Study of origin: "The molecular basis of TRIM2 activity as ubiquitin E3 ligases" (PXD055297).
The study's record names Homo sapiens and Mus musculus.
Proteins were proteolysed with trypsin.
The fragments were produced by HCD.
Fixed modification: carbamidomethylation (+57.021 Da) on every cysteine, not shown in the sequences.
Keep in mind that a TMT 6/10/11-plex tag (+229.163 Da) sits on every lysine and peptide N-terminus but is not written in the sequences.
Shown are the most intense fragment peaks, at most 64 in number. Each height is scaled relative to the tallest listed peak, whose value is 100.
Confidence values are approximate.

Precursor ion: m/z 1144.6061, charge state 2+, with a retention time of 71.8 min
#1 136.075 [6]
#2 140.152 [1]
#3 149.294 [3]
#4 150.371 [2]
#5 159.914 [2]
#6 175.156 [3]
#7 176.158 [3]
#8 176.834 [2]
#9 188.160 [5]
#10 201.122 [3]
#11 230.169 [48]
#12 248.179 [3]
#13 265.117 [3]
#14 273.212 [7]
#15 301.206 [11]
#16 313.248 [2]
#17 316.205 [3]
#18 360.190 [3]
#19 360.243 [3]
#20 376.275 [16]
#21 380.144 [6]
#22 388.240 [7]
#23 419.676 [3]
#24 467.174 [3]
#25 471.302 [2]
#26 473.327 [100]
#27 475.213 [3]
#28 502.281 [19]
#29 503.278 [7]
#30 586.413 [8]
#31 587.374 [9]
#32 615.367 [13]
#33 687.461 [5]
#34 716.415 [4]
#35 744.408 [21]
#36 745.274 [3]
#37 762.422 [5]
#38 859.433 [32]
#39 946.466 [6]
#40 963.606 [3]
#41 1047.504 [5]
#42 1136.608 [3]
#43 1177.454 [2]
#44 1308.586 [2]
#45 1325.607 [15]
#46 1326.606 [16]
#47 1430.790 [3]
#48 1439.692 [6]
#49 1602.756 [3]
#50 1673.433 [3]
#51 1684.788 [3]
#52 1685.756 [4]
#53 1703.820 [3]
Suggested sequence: ASNLEN(+0.98)STYDLYTIPK (0.99)
PTMs: deamidation on N6
Elemental formula: C97[13C]8H164N20[15N]2O34
Bond coverage: 13 of 15
Fragment matches:
immonium Y: 136.075
tag ion: 230.169
TY internal: 265.117
a_1: 273.212
b_1: 301.206
a_2: 360.243
y_1: 376.275
TYD internal: 380.144
b_2: 388.240
N(+0.98)STY internal: 467.174
y_2: 473.327
b_3: 502.281
y_3: 586.413
a_4: 587.374
b_4: 615.367
y_4: 687.461
a_5: 716.415
b_5: 744.408
b_6: 859.433
b_7: 946.466
y_6: 963.606
b_8: 1047.504
b_10-NH3: 1308.586
b_10: 1325.607
b_10 isotope: 1326.606
b_13-H2O: 1684.788
b_13-NH3: 1685.756